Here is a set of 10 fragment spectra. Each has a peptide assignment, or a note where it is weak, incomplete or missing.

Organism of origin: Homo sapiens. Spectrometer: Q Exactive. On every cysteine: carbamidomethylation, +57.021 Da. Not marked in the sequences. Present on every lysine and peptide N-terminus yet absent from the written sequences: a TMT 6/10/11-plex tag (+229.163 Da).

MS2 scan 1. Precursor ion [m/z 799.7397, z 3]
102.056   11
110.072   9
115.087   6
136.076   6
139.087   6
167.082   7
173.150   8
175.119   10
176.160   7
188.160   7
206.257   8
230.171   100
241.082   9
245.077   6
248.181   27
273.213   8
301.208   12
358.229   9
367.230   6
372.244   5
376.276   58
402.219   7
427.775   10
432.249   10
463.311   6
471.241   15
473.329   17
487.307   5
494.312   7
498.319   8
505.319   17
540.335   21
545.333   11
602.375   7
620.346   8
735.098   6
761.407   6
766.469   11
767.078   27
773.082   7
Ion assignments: none made
Peptide candidates: none found

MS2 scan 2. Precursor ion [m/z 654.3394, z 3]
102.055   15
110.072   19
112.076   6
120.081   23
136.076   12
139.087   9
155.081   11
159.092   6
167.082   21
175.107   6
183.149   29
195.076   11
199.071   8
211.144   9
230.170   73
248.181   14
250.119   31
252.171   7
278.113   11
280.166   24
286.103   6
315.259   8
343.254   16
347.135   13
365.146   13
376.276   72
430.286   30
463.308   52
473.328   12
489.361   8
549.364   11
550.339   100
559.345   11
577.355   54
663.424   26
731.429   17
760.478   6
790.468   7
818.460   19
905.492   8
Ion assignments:
376.276: y1
463.308: y2
550.339: y3
663.424: y4
760.478: y5
343.254: b1
430.286: b2
577.355: b3
731.429: b5
818.460: b6
905.492: b7
559.345: b3-H2O
315.259: a1
549.364: a3
790.468: a6
155.081: int PG
183.149: int PL-CO
211.144: int PL
102.055: imm. E
120.081: imm. F
230.170: cleaved tag
Peptide candidates:
  ISFPGSSES[Phospho]PLSSK	confident
Formula: C78[13C]8H140N17[15N]2O30P
Monoisotopic mass: 1959.9960 Da
Bonds covered: 11 of 13
Source protein: Zinc finger homeobox protein 3 (ZFHX3, Q15911)
Residues the ladder does not order: P4-G5, E8-S9

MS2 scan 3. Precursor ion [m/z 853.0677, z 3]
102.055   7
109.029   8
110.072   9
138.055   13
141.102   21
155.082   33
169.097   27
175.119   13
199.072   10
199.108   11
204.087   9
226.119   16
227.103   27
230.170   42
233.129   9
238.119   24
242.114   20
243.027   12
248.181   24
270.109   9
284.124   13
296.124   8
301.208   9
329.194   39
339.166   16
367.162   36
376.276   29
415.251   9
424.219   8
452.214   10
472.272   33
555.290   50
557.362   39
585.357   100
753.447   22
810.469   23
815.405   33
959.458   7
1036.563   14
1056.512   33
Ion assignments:
175.119: y1
329.194: y3
555.290: y5
815.405: y7
959.458: y9
1056.512: y10
301.208: b1
415.251: b2
472.272: b3
585.357: b4
753.447: b6
810.469: b7
1036.563: b9
557.362: a4
141.102: int PA-CO
155.082: int GP
169.097: int PA
199.108: int PE-CO
226.119: int PAG
227.103: int PE
242.114: int PGS
284.124: int GPE
339.166: int PGSP
452.214: int PAGPE
102.055: imm. E
230.170: cleaved tag
Peptide candidates:
  ANGLPAGPEPAS[Phospho]EPGSPYPEGPR as its M+1 isotope	fairly confident
Formula: C106[13C]4H168N28[15N]O39P
Monoisotopic mass: 2555.1896 Da
Bonds covered: 13 of 22
Source protein: Pleckstrin homology domain-containing family A member 6 (PLEKHA6, Q9Y2H5)
Residues the ladder does not order: P5-A6, P8-E9, P10-E13, G15-S16, P17-Y18, P19-E20, G21-P22

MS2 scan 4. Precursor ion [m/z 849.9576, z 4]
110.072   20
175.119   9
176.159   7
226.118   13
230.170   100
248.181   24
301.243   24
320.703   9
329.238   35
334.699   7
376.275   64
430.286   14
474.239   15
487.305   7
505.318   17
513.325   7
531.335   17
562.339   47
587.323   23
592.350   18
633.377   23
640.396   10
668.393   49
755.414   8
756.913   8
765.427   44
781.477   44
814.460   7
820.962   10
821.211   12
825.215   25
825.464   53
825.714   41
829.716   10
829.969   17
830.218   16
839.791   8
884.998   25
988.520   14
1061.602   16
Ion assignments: none made
Peptide candidates: no confident match

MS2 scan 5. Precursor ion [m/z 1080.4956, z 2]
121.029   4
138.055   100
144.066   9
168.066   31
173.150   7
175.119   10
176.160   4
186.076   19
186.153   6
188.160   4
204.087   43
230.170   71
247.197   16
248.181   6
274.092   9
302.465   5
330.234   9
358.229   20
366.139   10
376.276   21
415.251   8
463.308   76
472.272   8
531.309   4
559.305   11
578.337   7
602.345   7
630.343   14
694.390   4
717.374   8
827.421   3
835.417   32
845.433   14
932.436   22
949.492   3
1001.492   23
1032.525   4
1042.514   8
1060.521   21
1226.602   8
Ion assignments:
376.276: y1
463.308: y2
578.337: y3
835.417: y5
358.229: b1
415.251: b2
472.272: b3
559.305: b4
630.343: b5
717.374: b6
845.433: b7
1060.521: b9
1001.492: y7-H3PO4
827.421: b7-H2O
1042.514: b9-H2O
1226.602: b11-H3PO4
330.234: a1
531.309: a4
602.345: a5
1032.525: a9
230.170: cleaved tag
Peptide candidates:
  QGGSASQSQPS[Phospho]PCDSK as its M+1 isotope	confident
Formula: C78[13C]8H142N23[15N]2O35PS
Monoisotopic mass: 2157.9768 Da
Bonds covered: 12 of 15
Source protein: B-cell CLL/lymphoma 9 protein (BCL9, O00512)
Residues the ladder does not order: S8-Q9, P10-S11, P12-C13

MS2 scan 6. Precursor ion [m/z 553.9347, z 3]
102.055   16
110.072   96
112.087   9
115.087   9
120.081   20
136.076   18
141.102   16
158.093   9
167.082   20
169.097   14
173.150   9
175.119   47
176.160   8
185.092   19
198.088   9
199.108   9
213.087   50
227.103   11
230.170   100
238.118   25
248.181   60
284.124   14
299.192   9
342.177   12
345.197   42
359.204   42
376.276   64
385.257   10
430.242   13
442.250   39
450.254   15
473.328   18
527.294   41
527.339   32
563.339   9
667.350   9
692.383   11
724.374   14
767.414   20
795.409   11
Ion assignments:
175.119: y1
359.204: y3
430.242: y4
527.294: y5
345.197: b1
442.250: b2
767.414: b5
158.093: y1-NH3
342.177: y3-NH3
667.350: y7-H3PO4
724.374: y8-H3PO4
795.409: y9-H3PO4
527.339: a3
284.124: int PDA
112.087: imm. R-NH3
230.170: cleaved tag
Peptide candidates:
  DPLPDAGAS[Phospho]PAPSR	confident
Formula: C65[13C]4H112N18[15N]O26P
Monoisotopic mass: 1658.7868 Da
Bonds covered: 7 of 13
Source protein: Protein phosphatase 1D (PPM1D, O15297)
Residues the ladder does not order: L3-D5, A6-S9, P12-S13

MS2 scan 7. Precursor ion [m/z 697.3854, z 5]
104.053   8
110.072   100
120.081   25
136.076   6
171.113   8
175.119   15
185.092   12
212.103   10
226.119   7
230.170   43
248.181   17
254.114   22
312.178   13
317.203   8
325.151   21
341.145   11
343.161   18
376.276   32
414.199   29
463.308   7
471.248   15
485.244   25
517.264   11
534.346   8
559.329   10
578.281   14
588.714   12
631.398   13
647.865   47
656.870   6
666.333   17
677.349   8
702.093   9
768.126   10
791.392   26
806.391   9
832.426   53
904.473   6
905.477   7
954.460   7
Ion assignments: none made
Peptide candidates: no reliable match

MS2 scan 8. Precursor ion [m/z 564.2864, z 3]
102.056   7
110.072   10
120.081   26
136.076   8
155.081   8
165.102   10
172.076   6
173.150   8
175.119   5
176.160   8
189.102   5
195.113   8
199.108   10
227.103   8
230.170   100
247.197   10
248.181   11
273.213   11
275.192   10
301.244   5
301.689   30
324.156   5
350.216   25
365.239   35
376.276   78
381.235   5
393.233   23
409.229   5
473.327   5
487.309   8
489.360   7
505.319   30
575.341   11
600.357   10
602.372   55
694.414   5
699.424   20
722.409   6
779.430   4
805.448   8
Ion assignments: none made
Peptide candidates: none found

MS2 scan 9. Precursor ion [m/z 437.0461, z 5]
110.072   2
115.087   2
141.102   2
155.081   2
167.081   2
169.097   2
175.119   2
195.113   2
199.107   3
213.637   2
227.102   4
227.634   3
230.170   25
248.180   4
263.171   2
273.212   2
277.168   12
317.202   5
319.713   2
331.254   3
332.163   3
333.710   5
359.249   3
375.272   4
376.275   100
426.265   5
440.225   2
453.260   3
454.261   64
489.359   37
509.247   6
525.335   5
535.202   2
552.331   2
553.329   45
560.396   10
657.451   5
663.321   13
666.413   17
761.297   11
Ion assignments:
376.275: y1
489.359: y2
560.396: y3
657.451: y4
317.202: b1
454.261: b2
227.634: b2++
553.329: b3
277.168: b3++
666.413: b4
333.710: b4++
359.249: y1-NH3
426.265: a2
525.335: a3
141.102: int PA-CO
155.081: int PG
169.097: int PA
195.113: int PP
199.107: int PE-CO
227.102: int PE
440.225: int PEGR
110.072: imm. H
230.170: cleaved tag
Peptide candidates:
  SHVLPEGRS[Phospho]PGPPALK as its M+1 isotope	confident
Formula: C89[13C]8H161N24[15N]2O28P
Monoisotopic mass: 2179.1920 Da
Bonds covered: 8 of 15
Source protein: Interferon regulatory factor 2-binding protein 1 (IRF2BP1, Q8IU81)
Residues the ladder does not order: P5-P12

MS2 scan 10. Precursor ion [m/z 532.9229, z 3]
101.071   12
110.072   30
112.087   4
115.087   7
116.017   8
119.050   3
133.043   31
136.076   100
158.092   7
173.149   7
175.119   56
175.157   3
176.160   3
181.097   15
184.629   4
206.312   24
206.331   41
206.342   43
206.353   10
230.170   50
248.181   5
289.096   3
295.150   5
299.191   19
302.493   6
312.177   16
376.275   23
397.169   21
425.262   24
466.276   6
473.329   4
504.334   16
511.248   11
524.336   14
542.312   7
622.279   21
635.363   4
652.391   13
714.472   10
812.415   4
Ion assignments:
175.119: y1
312.177: y2
425.262: y3
524.336: y4
652.391: y5
812.415: y6
397.169: b1
622.279: b3
158.092: y1-NH3
295.150: y2-NH3
635.363: y5-NH3
289.096: int CQ
101.071: imm. Q
110.072: imm. H
112.087: imm. R-NH3
133.043: imm. C(cam)
136.076: imm. Y
230.170: cleaved tag
Peptide candidates:
  S[Phospho]PQYCQVIHR	confident
Formula: C63[13C]4H107N19[15N]O21PS
Monoisotopic mass: 1595.7483 Da
Bonds covered: 8 of 9
Source protein: Methanethiol oxidase (SELENBP1, Q13228)
Residues the ladder does not order: P2-Q3